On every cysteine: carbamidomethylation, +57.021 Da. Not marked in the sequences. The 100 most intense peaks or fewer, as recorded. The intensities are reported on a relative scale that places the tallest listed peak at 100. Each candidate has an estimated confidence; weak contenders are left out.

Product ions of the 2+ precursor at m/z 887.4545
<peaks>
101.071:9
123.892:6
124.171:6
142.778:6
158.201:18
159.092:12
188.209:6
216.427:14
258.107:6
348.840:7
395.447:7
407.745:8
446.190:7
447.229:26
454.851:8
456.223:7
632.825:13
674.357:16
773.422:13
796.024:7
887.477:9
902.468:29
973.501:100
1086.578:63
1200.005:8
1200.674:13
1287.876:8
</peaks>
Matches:
1. TSQEELLAEVVQGQSR [probable, 90%]
Mods: none; Mass error: +2.2 ppm; Share of listed intensity explained: 62%; Bonds covered: 7 of 15; Protein match: Zinc finger CCCH domain-containing protein 14 (ZC3H14, Q6PJT7); Protein positions: 389-404
Marked peaks: 101.071 [immonium Q], 258.107 [int QE], 446.190 [b4], 447.229 [y4], 674.357 [y6], 773.422 [y7], 902.468 [y8], 973.501 [y9], 1086.578 [y10]

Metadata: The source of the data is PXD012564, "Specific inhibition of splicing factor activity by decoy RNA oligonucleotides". Sample organism: Homo sapiens. Experimental condition: strain: HEK293; material: nuclear extract; extract: biotinylated RNA oligonucleotide pull-down. Proteins were proteolysed with trypsin. Instrument: Q Exactive. The peak lists were processed by MaxQuant, which moves fragments of known charge to their 1+ m/z.